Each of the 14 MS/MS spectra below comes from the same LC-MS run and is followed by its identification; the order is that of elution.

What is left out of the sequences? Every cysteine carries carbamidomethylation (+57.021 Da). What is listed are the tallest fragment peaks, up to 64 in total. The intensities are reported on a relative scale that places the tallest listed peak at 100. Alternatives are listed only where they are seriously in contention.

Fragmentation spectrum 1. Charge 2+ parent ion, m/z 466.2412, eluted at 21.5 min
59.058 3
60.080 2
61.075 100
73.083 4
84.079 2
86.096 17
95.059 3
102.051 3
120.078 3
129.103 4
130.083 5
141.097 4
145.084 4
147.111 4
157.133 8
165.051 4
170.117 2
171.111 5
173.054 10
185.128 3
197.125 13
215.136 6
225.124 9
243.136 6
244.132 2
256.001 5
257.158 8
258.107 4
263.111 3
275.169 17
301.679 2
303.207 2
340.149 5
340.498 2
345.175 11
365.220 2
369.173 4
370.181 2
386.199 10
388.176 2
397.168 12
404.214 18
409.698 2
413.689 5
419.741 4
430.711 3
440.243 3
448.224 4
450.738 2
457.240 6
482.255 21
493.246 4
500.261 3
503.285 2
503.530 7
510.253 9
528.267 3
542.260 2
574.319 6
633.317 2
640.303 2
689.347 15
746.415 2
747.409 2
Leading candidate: ELDGLEQK 99%
Backbone bonds with an ion: 5 of 7 | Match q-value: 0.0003 | Source protein: argininosuccinate synthase (L484_002180, W9S1K2) | Observed mass: 930.468 Da
Fragment matches: 404.214 -> y3 | 275.169 -> y2 | 86.096 -> Imm-L/I | 689.347 -> y6 | 397.168 -> b4-H2O | 345.175 -> y6(2+) | 386.199 -> y3-H2O | 225.124 -> b2-H2O | 510.253 -> b5-H2O | 574.319 -> y5 | 215.136 -> a2 | 243.136 -> b2 | 457.240 -> p-H2O(2+) | 340.149 -> b3-H2O | 147.111 -> y1 | 129.103 -> y1-H2O | 528.267 -> b5

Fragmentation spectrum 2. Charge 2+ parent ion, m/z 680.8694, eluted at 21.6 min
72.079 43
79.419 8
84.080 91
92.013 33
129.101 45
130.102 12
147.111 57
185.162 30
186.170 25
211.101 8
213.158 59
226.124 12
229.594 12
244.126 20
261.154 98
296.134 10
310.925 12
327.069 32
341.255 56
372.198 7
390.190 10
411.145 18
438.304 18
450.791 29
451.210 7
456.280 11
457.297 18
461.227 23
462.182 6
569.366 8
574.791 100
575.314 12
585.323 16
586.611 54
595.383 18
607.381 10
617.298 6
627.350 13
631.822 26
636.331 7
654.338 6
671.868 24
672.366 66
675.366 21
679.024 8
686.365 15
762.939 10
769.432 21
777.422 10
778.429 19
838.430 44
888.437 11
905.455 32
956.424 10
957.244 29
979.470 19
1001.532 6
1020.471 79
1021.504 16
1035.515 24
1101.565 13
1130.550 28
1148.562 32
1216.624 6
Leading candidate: VLKDETTLAENK 99%
Backbone bonds with an ion: 9 of 11 | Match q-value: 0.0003 | Source protein: Ubiquitin receptor RAD23 (L484_004410, W9SKK2) | Observed mass: 1359.724 Da
Fragment matches: 574.791 -> y10(2+) | 261.154 -> y2 | 84.080 -> Imm-K-NH3 | 1020.471 -> y9 | 672.366 -> p-NH3(2+) | 213.158 -> b2 | 147.111 -> y1 | 341.255 -> b3 | 129.101 -> y1-H2O | 72.079 -> Imm-V | 1148.562 -> y10 | 905.455 -> y8 | 185.162 -> a2 | 1130.550 -> y10-H2O | 671.868 -> p-H2O(2+) | 461.227 -> y4 | 675.366 -> y6 | 244.126 -> y2-NH3 | 585.323 -> b5 | 686.365 -> b6 | 456.280 -> b4 | 888.437 -> y8-NH3 | 390.190 -> y3

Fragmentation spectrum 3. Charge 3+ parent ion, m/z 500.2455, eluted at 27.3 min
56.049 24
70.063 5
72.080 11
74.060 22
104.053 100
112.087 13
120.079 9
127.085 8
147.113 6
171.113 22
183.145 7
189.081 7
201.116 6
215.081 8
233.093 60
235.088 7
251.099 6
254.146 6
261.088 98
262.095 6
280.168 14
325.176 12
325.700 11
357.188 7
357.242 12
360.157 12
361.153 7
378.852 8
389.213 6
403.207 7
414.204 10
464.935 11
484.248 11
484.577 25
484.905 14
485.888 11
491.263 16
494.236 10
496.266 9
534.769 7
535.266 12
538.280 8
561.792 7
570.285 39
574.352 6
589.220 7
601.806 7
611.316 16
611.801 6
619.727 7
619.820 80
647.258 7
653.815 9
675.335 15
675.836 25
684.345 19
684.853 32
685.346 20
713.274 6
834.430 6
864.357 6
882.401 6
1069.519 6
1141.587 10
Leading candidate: MEVATDEQHTPIK 99%
Backbone bonds with an ion: 7 of 12 | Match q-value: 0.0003 | Source protein: inorganic diphosphatase (L484_010420, W9QRG5) | Observed mass: 1497.715 Da
Fragment matches: 104.053 -> Imm-M | 261.088 -> b2 | 619.820 -> y11(2+) | 233.093 -> a2 | 570.285 -> y10(2+) | 675.836 -> y12-NH3(2+) | 171.113 -> internal VA | 74.060 -> y1(2+) | 684.345 -> y12(2+) | 611.316 -> y11-NH3(2+) | 675.335 -> y12-H2O(2+) | 360.157 -> b3 | 72.080 -> Imm-V | 484.248 -> y8(2+) | 494.236 -> p-H2O(3+) | 534.769 -> y9(2+) | 647.258 -> b6 | 147.113 -> y1 | 70.063 -> Imm-P

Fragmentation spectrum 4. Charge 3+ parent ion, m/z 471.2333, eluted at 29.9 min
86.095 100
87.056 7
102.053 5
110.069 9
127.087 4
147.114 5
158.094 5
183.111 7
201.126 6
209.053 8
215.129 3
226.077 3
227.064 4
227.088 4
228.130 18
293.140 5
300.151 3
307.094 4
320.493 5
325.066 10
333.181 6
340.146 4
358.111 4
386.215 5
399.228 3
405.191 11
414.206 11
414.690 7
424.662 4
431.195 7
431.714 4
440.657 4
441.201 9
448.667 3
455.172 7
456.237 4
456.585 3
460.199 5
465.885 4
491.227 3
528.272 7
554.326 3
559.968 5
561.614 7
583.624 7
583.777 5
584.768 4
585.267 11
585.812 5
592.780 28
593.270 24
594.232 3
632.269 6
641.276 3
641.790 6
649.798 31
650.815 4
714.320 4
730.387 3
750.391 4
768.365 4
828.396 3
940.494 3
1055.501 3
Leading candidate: INEDIEIHDSAR 99%
Backbone bonds with an ion: 8 of 11 | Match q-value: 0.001 | Source protein: Cell division cycle 5-like protein (L484_024515, W9RI03) | Observed mass: 1410.678 Da
Fragment matches: 86.095 -> Imm-L/I | 649.798 -> y11(2+) | 592.780 -> y10(2+) | 228.130 -> b2 | 414.206 -> y7(2+) | 585.267 -> y5 | 110.069 -> Imm-H | 87.056 -> Imm-N | 431.195 -> y4-NH3 | 455.172 -> b4-NH3 | 293.140 -> y5(2+) | 583.777 -> b10(2+) | 158.094 -> y1-NH3 | 102.053 -> Imm-E | 340.146 -> b3-NH3 | 714.320 -> b6 | 940.494 -> y8 | 1055.501 -> y9

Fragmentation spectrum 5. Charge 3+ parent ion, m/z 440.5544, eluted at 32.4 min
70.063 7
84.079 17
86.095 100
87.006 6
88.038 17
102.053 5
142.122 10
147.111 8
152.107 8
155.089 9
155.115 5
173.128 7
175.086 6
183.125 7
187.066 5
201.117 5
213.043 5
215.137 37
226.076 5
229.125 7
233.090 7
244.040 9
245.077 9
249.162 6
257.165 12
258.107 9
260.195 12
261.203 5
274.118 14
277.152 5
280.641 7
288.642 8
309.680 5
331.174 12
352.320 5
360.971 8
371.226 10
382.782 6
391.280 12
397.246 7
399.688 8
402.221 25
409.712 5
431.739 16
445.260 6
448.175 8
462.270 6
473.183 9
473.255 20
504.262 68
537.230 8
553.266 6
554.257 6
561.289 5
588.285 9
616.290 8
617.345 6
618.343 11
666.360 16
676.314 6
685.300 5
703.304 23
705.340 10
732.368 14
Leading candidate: KAMAADDIDEIK 99%
Backbone bonds with an ion: 8 of 11 | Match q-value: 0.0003 | Source protein: Heat shock 70 kDa protein, mitochondrial (L484_014800, W9SKK5) | Observed mass: 1318.641 Da
Fragment matches: 86.095 -> Imm-L/I | 504.262 -> y4 | 402.221 -> b4 | 703.304 -> b7 | 473.255 -> b5 | 88.038 -> Imm-D | 84.079 -> Imm-K-NH3 | 732.368 -> y6 | 274.118 -> internal AMA | 260.195 -> y2 | 331.174 -> b3 | 371.226 -> y3-H2O | 245.077 -> internal DE | 588.285 -> b6 | 473.183 -> internal DIDE | 258.107 -> internal AAD | 147.111 -> y1 | 399.688 -> b8-H2O(2+) | 617.345 -> y5 | 102.053 -> Imm-E | 685.300 -> b7-H2O

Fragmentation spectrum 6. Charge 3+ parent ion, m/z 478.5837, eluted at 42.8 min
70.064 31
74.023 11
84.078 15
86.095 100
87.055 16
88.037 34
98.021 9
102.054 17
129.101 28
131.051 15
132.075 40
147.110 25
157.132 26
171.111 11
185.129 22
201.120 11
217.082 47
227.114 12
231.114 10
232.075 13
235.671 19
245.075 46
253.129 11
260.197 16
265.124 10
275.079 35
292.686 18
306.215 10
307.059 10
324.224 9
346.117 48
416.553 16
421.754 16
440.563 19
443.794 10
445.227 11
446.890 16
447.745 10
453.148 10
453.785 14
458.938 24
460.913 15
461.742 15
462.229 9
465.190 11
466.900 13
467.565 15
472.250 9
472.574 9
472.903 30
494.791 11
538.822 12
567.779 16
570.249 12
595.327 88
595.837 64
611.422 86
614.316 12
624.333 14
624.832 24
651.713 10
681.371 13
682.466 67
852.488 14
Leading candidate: DENSKFENPILK 98%
Backbone bonds with an ion: 6 of 11 | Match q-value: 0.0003 | Source protein: Leucine aminopeptidase 3 (L484_002874, W9RX96) | Observed mass: 1432.729 Da
Fragment matches: 86.095 -> Imm-L/I | 595.327 -> y10(2+) | 217.082 -> a2 | 245.075 -> b2 | 88.037 -> a1 | 70.064 -> Imm-P | 472.903 -> p-NH3(3+) | 129.101 -> y1-H2O | 147.110 -> y1 | 235.671 -> y4(2+) | 292.686 -> y5(2+) | 102.054 -> Imm-E | 87.055 -> Imm-N | 260.197 -> y2 | 494.791 -> y8(2+) | 472.574 -> p-H2O(3+) | 324.224 -> internal PIL

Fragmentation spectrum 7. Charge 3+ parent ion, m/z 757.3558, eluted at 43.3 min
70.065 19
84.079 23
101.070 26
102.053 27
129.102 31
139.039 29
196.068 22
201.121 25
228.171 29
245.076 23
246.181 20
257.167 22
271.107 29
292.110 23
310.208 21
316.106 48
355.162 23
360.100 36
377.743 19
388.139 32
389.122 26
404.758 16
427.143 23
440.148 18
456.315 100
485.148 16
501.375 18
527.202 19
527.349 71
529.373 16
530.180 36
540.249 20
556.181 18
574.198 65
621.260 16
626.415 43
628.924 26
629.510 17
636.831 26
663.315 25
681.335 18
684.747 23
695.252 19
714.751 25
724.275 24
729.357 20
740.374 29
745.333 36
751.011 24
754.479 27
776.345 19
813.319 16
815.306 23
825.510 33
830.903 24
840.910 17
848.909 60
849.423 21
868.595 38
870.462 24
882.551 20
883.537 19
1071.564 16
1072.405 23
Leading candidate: EEEDAPAADDEDTGAQVAPIVK 90%
Backbone bonds with an ion: 10 of 21 | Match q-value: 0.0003 | Source protein: Ran-binding protein 1-b-like protein (L484_007590, W9RUR3) | Observed mass: 2269.046 Da
Fragment matches: 456.315 -> y4 | 527.349 -> y5 | 574.198 -> b5 | 848.909 -> y17(2+) | 626.415 -> y6 | 360.100 -> internal DDE | 825.510 -> y8 | 388.139 -> b3 | 129.102 -> y1-H2O | 228.171 -> y2-H2O | 102.053 -> a1 | 754.479 -> y7 | 101.070 -> Imm-Q | 724.275 -> b7-H2O | 355.162 -> internal DAPA | 310.208 -> internal PIV | 729.357 -> y14(2+) | 882.551 -> y9 | 246.181 -> y2 | 377.743 -> y7(2+) | 70.065 -> Imm-P | 556.181 -> b5-H2O | 813.319 -> b8 | 404.758 -> y8-NH3(2+) | 485.148 -> b4-H2O

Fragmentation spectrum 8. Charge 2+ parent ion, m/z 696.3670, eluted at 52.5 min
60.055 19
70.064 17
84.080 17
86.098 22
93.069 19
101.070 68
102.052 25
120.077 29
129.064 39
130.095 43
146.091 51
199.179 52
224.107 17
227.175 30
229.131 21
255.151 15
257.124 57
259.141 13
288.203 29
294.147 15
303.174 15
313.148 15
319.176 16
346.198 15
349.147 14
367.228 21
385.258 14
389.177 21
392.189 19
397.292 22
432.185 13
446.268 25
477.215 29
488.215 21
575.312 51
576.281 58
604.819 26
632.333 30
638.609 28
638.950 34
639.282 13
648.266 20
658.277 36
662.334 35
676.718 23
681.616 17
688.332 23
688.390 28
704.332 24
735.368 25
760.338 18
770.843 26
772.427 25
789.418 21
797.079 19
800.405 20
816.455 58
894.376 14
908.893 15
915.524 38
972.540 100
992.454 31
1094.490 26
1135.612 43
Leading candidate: GAQYGVQIESALR 99%
Backbone bonds with an ion: 9 of 12 | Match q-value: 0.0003 | Observed mass: 1390.719 Da
Fragment matches: 972.540 -> y9 | 101.070 -> a2 | 816.455 -> y7 | 576.281 -> b6 | 257.124 -> b3 | 575.312 -> y5 | 1135.612 -> y10 | 129.064 -> b2 | 915.524 -> y8 | 632.333 -> y11(2+) | 288.203 -> y2 | 477.215 -> b5 | 688.390 -> y6 | 446.268 -> y4 | 704.332 -> b7 | 86.098 -> Imm-L/I | 229.131 -> a3 | 800.405 -> b8-NH3 | 349.147 -> internal QYG

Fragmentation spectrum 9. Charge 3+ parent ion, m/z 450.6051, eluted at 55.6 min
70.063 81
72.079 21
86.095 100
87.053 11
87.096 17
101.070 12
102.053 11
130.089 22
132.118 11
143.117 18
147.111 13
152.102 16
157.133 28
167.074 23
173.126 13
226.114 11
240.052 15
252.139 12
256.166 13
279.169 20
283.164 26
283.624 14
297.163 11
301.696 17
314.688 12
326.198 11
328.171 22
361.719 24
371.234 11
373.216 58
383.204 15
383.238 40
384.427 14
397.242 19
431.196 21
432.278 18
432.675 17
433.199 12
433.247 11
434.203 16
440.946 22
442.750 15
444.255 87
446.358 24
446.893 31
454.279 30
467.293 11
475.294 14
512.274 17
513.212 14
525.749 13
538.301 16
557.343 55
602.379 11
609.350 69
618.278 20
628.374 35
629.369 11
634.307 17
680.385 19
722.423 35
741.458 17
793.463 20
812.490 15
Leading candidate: LINGPNLAIPTAR 90%
Backbone bonds with an ion: 4 of 12 | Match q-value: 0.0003 | Source protein: Uncharacterized protein (L484_020642, W9SJK4) | Observed mass: 1348.793 Da
Fragment matches: 86.095 -> Imm-L/I | 444.255 -> y4 | 70.063 -> Imm-P | 557.343 -> y5 | 722.423 -> b7 | 628.374 -> y6 | 793.463 -> b8 | 279.169 -> y5(2+) | 741.458 -> y7 | 314.688 -> y6(2+) | 371.234 -> y7(2+)

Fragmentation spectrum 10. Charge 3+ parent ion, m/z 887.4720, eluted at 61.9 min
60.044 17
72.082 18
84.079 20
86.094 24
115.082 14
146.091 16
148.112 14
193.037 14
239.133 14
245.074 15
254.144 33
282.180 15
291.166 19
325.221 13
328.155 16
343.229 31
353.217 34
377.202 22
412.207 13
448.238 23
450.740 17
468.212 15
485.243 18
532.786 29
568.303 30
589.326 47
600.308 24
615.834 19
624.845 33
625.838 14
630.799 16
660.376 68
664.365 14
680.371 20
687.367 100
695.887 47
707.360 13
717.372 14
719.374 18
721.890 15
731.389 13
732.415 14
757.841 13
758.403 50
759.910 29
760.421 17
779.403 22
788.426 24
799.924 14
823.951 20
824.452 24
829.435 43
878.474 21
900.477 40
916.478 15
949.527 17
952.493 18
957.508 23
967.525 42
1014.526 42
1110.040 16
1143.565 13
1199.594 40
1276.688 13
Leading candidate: LASVPSGGGVAAPLAAAAGGAGGAAAPAAAETK 90%
Backbone bonds with an ion: 10 of 32 | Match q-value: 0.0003 | Source protein: 60S acidic ribosomal protein P2-4 (L484_013777, W9QSW8) | Observed mass: 2659.394 Da
Fragment matches: 687.367 -> y7 | 758.403 -> y8 | 829.435 -> y9 | 967.525 -> b12 | 1014.526 -> y12 | 900.477 -> y10 | 1199.594 -> y15 | 353.217 -> b4-H2O | 600.308 -> y15(2+) | 86.094 -> Imm-L/I | 448.238 -> y4 | 957.508 -> y11 | 377.202 -> y3 | 878.474 -> b11-H2O | 72.082 -> Imm-V | 949.527 -> b12-H2O | 60.044 -> Imm-S | 450.740 -> y10(2+) | 282.180 -> internal APL

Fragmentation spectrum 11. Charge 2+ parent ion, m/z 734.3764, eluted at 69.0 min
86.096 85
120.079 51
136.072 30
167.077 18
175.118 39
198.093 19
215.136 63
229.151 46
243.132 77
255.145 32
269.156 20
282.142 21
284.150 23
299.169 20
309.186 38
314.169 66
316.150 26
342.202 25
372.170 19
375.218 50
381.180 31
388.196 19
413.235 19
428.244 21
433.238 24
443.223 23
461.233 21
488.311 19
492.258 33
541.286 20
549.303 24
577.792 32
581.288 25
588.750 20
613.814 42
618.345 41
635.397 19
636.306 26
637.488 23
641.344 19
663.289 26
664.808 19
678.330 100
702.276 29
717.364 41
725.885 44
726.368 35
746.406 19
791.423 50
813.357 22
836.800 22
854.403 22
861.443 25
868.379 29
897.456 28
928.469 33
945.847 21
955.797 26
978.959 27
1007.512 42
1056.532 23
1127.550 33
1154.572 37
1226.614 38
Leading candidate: ELAFFNQALEGTK 90%
Backbone bonds with an ion: 5 of 12 | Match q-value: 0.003 | Source protein: rRNA-processing protein EBP2-like protein (L484_012206, W9QN96) | Observed mass: 1466.738 Da
Fragment matches: 86.096 -> Imm-L/I | 243.132 -> b2 | 314.169 -> b3 | 215.136 -> a2 | 120.079 -> Imm-F | 1007.512 -> y9 | 618.345 -> y6 | 1154.572 -> y10 | 577.792 -> y10(2+) | 433.238 -> a4 | 443.223 -> b4-H2O | 461.233 -> b4 | 746.406 -> y7

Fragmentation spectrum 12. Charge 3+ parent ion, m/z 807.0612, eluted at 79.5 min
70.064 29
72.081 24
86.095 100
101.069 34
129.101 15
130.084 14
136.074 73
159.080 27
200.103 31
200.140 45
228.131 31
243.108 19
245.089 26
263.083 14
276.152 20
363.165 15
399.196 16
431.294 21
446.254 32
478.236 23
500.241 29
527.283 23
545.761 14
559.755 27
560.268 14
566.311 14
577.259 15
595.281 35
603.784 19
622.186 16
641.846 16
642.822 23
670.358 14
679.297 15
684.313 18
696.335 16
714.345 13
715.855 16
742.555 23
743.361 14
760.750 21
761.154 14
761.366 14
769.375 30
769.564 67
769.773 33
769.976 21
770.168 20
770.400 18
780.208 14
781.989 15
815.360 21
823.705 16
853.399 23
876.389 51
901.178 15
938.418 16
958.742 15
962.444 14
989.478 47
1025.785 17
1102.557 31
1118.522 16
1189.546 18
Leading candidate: NLGNTGGVNQYAQLIDDAEGLEK 99%
Backbone bonds with an ion: 11 of 22 | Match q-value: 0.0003 | Source protein: Importin subunit alpha (L484_006217, W9R5N1) | Observed mass: 2418.162 Da
Fragment matches: 86.095 -> Imm-L/I | 136.074 -> Imm-Y | 876.389 -> y8 | 989.478 -> y9 | 200.140 -> a2 | 101.069 -> Imm-Q | 446.254 -> y4 | 228.131 -> b2 | 1102.557 -> y10 | 500.241 -> b5 | 72.081 -> Imm-V | 642.822 -> y12-NH3(2+) | 276.152 -> y2 | 1189.546 -> b12 | 696.335 -> b8-NH3 | 399.196 -> b4 | 938.418 -> b10-NH3 | 1118.522 -> b11 | 363.165 -> internal QYA | 129.101 -> y1-H2O | 130.084 -> y1-NH3 | 743.361 -> y7-H2O | 761.366 -> y7

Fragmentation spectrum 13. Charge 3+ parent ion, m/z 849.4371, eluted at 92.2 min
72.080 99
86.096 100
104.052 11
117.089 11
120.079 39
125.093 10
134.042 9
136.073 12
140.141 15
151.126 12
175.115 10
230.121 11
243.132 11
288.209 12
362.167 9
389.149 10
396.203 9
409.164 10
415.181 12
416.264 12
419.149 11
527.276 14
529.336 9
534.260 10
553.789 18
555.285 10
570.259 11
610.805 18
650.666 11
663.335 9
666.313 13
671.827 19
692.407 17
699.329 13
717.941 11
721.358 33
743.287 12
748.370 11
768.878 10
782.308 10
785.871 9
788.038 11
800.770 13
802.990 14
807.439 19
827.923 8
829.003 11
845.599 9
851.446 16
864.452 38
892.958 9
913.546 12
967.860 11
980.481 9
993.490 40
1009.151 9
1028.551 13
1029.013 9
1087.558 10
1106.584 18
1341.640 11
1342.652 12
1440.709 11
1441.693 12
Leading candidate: LDDFVAGHPELFVIEGDYIQLR 90%
Backbone bonds with an ion: 9 of 21 | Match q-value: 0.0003 | Source protein: DUF7725 domain-containing protein (L484_002581, W9QXQ0) | Observed mass: 2545.289 Da
Fragment matches: 86.096 -> Imm-L/I | 72.080 -> Imm-V | 993.490 -> y8 | 120.079 -> Imm-F | 864.452 -> y7 | 807.439 -> y6 | 553.789 -> y9(2+) | 1106.584 -> y9 | 692.407 -> y5 | 1028.551 -> y18(2+) | 416.264 -> y3 | 415.181 -> internal IEGD | 1342.652 -> b12 13C | 136.073 -> Imm-Y | 1440.709 -> b13 | 243.132 -> internal EL | 1341.640 -> b12 | 529.336 -> y4 | 362.167 -> internal DFV

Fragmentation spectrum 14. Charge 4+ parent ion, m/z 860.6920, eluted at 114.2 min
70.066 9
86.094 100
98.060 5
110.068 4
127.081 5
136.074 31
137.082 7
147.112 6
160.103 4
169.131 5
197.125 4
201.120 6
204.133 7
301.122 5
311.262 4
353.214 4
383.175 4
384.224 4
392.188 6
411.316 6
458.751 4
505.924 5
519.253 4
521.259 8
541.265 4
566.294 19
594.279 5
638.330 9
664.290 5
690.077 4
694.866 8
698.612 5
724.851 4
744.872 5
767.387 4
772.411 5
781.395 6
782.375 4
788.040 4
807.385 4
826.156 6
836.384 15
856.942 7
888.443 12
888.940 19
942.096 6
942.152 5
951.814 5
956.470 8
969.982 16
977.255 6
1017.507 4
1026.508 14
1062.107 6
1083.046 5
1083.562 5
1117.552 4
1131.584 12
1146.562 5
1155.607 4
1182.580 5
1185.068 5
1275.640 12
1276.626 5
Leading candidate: HYADLSAKPFFNGLVDYIISGPVVAM(ox)VWEGK 90%
Backbone bonds with an ion: 12 of 30 | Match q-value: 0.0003 | Source protein: Nucleoside diphosphate kinase (L484_001634, W9SL33) | Observed mass: 3438.739 Da
Fragment matches: 86.094 -> Imm-L/I | 136.074 -> Imm-Y | 888.940 -> b16(2+) 13C | 566.294 -> y10(2+) | 969.982 -> b17(2+) | 836.384 -> y7 | 1026.508 -> b18(2+) | 1131.584 -> y10 | 888.443 -> b16(2+) | 1275.640 -> y12 | 638.330 -> y12(2+) | 70.066 -> Imm-P | 521.259 -> b14(3+) | 694.866 -> y13(2+) | 204.133 -> y2 | 147.112 -> y1 | 781.395 -> b14(2+) | 1146.562 -> b21-NH3(2+) | 1083.046 -> b19(2+) | 519.253 -> y4 | 384.224 -> internal SAKP | 1155.607 -> y21(2+) | 724.851 -> b13(2+) | 1017.507 -> y9-NH3 | 1117.552 -> b20-H2O(2+)

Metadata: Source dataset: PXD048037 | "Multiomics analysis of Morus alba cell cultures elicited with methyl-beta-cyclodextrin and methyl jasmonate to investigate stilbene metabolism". The sample material stems from Morus alba. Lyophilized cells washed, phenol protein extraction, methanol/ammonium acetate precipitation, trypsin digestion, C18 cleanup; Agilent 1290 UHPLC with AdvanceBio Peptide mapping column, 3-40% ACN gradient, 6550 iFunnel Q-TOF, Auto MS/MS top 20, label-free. The sample: material: suspension culture cells; extract: total protein, phenol extraction, tryptic digest. Protease: trypsin. Instrument used: 6550 iFunnel Q-TOF LC/MS. Fragmentation used: CID.